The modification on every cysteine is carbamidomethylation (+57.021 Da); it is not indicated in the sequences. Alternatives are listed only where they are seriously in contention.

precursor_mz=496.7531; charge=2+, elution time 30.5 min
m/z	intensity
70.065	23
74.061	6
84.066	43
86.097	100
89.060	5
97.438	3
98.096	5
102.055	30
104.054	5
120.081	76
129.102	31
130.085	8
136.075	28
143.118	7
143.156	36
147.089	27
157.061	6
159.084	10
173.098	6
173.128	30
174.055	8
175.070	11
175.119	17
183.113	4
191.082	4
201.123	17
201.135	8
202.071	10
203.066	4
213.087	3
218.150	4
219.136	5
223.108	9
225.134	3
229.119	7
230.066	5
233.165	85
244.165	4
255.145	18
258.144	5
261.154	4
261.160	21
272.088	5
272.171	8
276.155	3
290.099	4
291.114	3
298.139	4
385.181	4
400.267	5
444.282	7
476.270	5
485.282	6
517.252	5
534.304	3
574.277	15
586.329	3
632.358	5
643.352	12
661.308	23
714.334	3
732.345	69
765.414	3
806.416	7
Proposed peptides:
#1 FIASGGGMPR, high
PTMs: none
Chemical formula: C43H69N13O12S
Theoretical neutral mass: 991.4909 Da
Precursor mass error: +0.7 ppm
Share of listed intensity explained: 50%
Protein: Single-stranded DNA-binding protein (LOC112274276, A9T9Z2)
Location: 322-331
Order not shown by the fragments: F1-I2, G6-M8
Marked peaks:
70.065	23	imm P
74.061	6	unknown
84.066	43	unknown
86.097	100	imm L/I
89.060	5	unknown
97.438	3	unknown
98.096	5	unknown
102.055	30	unknown
104.054	5	imm M
120.081	76	imm F
129.102	31	unknown
130.085	8	unknown
136.075	28	unknown
143.118	7	unknown
143.156	36	unknown
147.089	27	unknown
157.061	6	unknown
159.084	10	unknown
173.098	6	unknown
173.128	30	unknown
174.055	8	unknown
175.070	11	unknown
175.119	17	y1
183.113	4	unknown
191.082	4	unknown
201.123	17	unknown
201.135	8	unknown
202.071	10	unknown
203.066	4	unknown
213.087	3	unknown
218.150	4	unknown
219.136	5	unknown
223.108	9	unknown
225.134	3	unknown
229.119	7	unknown
230.066	5	unknown
233.165	85	a2
244.165	4	unknown
255.145	18	y2-NH3
258.144	5	unknown
261.154	4	unknown
261.160	21	b2
272.088	5	unknown
272.171	8	y2
276.155	3	unknown
290.099	4	unknown
291.114	3	unknown
298.139	4	unknown
385.181	4	unknown
400.267	5	unknown
444.282	7	unknown
476.270	5	unknown
485.282	6	unknown
517.252	5	y5
534.304	3	unknown
574.277	15	y6
586.329	3	unknown
632.358	5	unknown
643.352	12	unknown
661.308	23	y7
714.334	3	y8-H2O
732.345	69	y8
765.414	3	unknown
806.416	7	unknown

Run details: Sample conditions: organism: Physcomitrella patens. The digesting enzyme was trypsin. Spectra were acquired on Q Exactive.